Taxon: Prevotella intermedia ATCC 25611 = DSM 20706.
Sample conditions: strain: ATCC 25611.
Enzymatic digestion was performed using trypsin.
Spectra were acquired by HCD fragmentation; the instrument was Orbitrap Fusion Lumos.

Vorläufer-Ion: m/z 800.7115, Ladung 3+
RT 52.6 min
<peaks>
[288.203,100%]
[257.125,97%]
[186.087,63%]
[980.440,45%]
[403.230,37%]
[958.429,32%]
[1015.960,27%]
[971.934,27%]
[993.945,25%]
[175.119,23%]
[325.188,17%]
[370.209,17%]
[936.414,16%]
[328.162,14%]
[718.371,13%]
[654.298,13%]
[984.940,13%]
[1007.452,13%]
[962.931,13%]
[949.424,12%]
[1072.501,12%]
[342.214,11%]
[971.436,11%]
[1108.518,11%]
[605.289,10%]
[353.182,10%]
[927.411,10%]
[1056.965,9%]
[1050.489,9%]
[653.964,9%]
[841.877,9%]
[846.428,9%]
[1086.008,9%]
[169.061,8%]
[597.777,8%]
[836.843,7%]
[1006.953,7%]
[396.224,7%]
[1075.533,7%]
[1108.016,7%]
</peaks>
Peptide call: ANAIAPGFIETAMTQQLSDDIR plus a calcium ion in place of two protons (+37.947 Da), site not determined (probable)
Protein match: 3-oxoacyl-[acyl-carrier-protein] reductase (fabG, A0A0H5BA35)
Ion assignments: 169.061 b2-NH3 | 175.119 y1 | 186.087 b2 | 257.125 b3 | 288.203 y2 | 342.214 a4 | 353.182 b4-NH3 | 370.209 b4 | 403.230 y3 | 605.289 y5 | 718.371 y6 | 846.428 y7 | 971.436 y17-H2O²⁺ | 971.934 y17-NH3²⁺ | 980.440 y17²⁺ | 1006.953 y18-H2O²⁺ | 1007.452 y18-NH3²⁺ | 1015.960 y18²⁺ | 1072.501 y19²⁺ | 1075.533 y9 | 1108.016 y20²⁺ | 1108.518 y20²⁺ isotope